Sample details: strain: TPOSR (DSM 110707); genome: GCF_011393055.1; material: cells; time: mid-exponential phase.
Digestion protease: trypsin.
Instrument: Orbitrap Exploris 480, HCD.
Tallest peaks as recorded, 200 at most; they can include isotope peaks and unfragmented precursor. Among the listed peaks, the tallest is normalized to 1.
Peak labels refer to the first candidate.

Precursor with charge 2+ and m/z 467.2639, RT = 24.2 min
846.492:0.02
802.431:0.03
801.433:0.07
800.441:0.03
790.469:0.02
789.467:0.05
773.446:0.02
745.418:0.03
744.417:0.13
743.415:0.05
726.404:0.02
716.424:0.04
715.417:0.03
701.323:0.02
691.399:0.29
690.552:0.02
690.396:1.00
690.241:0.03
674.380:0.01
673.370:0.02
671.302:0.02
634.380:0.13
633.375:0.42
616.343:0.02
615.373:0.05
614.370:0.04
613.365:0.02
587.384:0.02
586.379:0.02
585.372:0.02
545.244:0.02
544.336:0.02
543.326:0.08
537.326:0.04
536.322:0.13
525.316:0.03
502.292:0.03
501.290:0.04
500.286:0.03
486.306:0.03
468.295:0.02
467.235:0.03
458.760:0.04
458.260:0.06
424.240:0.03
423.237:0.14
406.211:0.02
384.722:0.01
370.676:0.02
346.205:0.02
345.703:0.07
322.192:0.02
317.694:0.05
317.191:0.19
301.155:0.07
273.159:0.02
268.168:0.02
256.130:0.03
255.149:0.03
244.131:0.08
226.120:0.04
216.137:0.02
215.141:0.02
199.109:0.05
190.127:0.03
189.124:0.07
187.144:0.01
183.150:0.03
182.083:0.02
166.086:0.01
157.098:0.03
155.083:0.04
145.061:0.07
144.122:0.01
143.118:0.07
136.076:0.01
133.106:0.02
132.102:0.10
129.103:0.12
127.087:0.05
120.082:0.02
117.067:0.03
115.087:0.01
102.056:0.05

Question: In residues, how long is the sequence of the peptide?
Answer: Residue count: 9.

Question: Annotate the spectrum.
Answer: 117.067 a2, 120.082 imm(F), 127.087 GP-28 internal, 129.103 GV-28 internal, 145.061 b2, 155.083 GP internal, 157.098 GV internal, 166.086 y1, 187.144 IT-28 internal, 215.141 IT internal, 216.137 a3, 226.120 b3-18, 244.131 b3, 268.168 GPI internal, 273.159 a4, 301.155 b4, 317.191 y5(2+), 317.694 y5(2+)+i, 322.192 y2, 345.703 y6(2+), 346.205 y6(2+)+i, 384.722 b8(2+), 406.211 y3-17, 423.237 y3, 424.240 y3+i, 458.260 prec-18(2+), 458.760 prec-18(2+)+i, 468.295 PITR internal, 536.322 y4, 537.326 y4+i, 615.373 y5-18, 616.343 y5-17, 633.375 y5, 634.380 y5+i, 673.370 y6-17, 690.396 y6, 691.399 y6+i, 789.467 y7, 790.469 y7+i, 846.492 y8

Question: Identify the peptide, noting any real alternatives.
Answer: SGVGPITRF
Confidence: 0.99

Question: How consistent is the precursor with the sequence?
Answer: Theoretical m/z = 467.2613, thus error = +5.7 ppm.

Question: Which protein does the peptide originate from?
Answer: 3-oxoacyl-[acyl-carrier-protein] synthase 2 (SAMN02745219_01232, A0A1M6EKQ5, Desulfofundulus thermosubterraneus), residues 32 to 40.

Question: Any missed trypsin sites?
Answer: No cut occurred after R8, so the count is 1.

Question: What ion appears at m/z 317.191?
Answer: Peak m/z 317.191 -> y5(2+): the last 5 residues (PITRF), charge 2+.